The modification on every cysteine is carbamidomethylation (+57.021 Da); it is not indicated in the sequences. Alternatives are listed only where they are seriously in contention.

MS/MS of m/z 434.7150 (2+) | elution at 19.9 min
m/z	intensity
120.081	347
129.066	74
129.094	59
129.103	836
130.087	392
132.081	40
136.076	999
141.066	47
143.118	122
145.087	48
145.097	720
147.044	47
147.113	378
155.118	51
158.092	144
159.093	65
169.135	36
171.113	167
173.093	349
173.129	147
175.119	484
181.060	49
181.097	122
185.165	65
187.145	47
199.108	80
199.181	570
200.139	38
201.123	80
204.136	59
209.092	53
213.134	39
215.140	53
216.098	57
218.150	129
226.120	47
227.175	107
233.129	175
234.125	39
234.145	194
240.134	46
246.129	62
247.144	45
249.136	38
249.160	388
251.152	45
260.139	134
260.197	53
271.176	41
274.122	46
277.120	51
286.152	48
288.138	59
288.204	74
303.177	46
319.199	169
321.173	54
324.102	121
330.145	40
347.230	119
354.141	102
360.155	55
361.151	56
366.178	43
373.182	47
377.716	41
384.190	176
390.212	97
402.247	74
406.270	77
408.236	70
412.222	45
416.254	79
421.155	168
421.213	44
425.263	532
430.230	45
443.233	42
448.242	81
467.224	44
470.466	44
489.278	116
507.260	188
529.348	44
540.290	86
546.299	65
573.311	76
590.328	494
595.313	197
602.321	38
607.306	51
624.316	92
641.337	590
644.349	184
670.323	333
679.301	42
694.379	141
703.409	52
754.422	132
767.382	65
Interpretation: TPYCISK
Posterior probability: 99%
Molecular formula: C38H61N9O12S
Calculated monoisotopic mass: 867.4160 Da
Precursor error: -0.7 ppm
Bond coverage: 6 of 6
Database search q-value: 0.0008
Stretches of unproven order: none
Fragment annotation: 129.103 -> y1-18, 130.087 -> y1-17, 136.076 -> imm. Y, 147.113 -> y1, 171.113 -> a2, 181.097 -> b2-18, 199.108 -> b2, 234.145 -> y2, 347.230 -> y3, 384.190 -> y6^2, 421.155 -> PYC internal, 507.260 -> y4, 670.323 -> y5, 767.382 -> y6

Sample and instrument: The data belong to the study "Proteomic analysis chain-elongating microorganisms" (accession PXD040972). Sample conditions: organism: Clostridium kluyveri-dominated enrichment culture; material: cell pellet; medium: mineral medium. The protease here was trypsin. Peptides were fragmented with HCD and the spectra were recorded on Q Exactive.